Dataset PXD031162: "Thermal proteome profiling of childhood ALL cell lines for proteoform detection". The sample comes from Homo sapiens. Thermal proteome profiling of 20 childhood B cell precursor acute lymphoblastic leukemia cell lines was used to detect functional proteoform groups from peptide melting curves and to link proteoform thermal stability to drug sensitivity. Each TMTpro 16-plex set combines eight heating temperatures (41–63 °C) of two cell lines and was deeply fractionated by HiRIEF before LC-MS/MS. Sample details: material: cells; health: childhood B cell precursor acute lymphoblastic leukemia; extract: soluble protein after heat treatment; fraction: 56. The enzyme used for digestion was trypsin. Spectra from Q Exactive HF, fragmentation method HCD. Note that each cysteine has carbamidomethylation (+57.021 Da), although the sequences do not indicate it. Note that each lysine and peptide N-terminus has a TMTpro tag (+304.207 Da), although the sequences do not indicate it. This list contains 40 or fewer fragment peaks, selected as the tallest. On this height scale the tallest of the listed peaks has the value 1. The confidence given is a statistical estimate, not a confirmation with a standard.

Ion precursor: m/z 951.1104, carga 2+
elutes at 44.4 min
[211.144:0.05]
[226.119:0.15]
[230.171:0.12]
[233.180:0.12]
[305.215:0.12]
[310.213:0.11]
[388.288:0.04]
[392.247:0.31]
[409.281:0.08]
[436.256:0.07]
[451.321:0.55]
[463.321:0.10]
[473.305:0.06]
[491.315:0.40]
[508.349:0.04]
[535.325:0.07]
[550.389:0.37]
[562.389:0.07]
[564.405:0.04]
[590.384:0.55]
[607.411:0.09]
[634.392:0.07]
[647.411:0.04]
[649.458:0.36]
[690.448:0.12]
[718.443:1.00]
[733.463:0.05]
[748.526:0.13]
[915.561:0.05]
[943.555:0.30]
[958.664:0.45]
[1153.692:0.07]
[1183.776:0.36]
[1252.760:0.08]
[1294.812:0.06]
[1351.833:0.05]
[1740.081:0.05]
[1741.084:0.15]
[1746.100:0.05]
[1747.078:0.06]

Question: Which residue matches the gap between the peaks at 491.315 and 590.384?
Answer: Delta = 99.069; match: valine (V) (residue mass 99.068).

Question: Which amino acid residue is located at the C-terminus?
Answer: K, lysine.

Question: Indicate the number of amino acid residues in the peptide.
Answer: It has 12 residues.

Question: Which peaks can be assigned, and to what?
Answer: 451.321 [y1] | 550.389 [y2] | 649.458 [y3] | 748.526 [y4] | 958.664 [y6] | 1183.776 [y8] | 392.247 [b1] | 491.315 [b2] | 590.384 [b3] | 718.443 [b4] | 943.555 [b6] | 1153.692 [b8] | 1252.760 [b9] | 1351.833 [b10] | 1294.812 [y9-NH3] | 473.305 [b2-H2O] | 463.321 [a2] | 562.389 [a3] | 690.448 [a4] | 915.561 [a6] | 211.144 [int PL] | 226.119 [int QP] | 310.213 [int PLV] | 409.281 [int PLVV] | 436.256 [int PQPL] | 508.349 [int PLVVV] | 535.325 [int PQPLV] | 634.392 [int PQPLVV] | 305.215 [whole tag]

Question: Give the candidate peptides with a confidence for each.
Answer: SVVQPQPLVVVK (0.99)

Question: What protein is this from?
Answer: Bromodomain-containing protein 4 (BRD4, O60885), residues 1100 to 1111.

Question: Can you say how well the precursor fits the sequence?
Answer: Theory gives m/z 951.1076; the error is then +2.9 ppm.